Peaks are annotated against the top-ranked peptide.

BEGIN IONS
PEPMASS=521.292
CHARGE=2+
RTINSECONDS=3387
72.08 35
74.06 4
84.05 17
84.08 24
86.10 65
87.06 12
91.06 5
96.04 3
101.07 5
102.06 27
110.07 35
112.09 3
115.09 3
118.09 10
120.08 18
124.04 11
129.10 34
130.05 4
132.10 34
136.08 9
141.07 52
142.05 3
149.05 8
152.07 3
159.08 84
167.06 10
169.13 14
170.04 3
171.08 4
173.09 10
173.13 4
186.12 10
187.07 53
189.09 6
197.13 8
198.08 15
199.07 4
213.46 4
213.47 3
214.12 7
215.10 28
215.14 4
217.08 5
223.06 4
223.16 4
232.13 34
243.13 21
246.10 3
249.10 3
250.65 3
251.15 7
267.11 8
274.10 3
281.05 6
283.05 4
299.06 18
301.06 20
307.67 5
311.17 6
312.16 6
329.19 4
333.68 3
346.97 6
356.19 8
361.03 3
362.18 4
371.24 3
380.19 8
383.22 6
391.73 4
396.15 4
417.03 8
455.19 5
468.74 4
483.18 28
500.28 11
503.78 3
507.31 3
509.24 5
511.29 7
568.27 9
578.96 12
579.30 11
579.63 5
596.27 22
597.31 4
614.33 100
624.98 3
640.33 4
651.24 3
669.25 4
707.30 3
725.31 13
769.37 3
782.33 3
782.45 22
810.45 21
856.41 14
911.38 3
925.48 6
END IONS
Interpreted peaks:
- y1, 118.09
- y2, 232.13
- b3, 371.24
- b4, 500.28
- b4++, 250.65
- b5, 614.33
- b5++, 307.67
- b6++, 356.19
- b7, 810.45
- y2-H2O, 214.12
- y2-NH3, 215.10
- a7, 782.45
- int(NPV), 311.17
- immonium V, 72.08
- immonium T, 74.06
- immonium E-H2O, 84.05
- immonium L/I, 86.10
- immonium N, 87.06
- immonium E, 102.06
- immonium R-NH3, 112.09
Candidates:
- RTLENPVNV, 0.99
Modified residues: none | Formula: C44H76N14O15 | Calculated mass: 1040.5615 Da | Share of listed intensity explained: 34% | Protein match: Protein transport protein Sec16A (SEC16A, O15027) | Location: 1000-1008 | Protein's organism: Homo sapiens | Neutral mass: 1040.569 Da | Residues the ladder does not order: R1-L3
Probably mixed in: GESEEHIEL, charge 2, m/z 521.74; its peaks: y1 132.10, b2 187.07, b3 274.10, y4 511.29, y5 640.33, b6 669.25, y6 769.37, b7 782.33, y7 856.41, b8 911.38

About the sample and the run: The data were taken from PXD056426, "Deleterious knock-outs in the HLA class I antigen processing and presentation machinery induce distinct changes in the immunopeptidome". Organism of origin: Homo sapiens. Experimental condition: strain: HAP1; material: cultured cells; extract: HLA class I immunopeptides (W6/32 immunoprecipitation). Protease treatment was omitted before the peptides were measured. Instrument and fragmentation method: Q Exactive HF, HCD.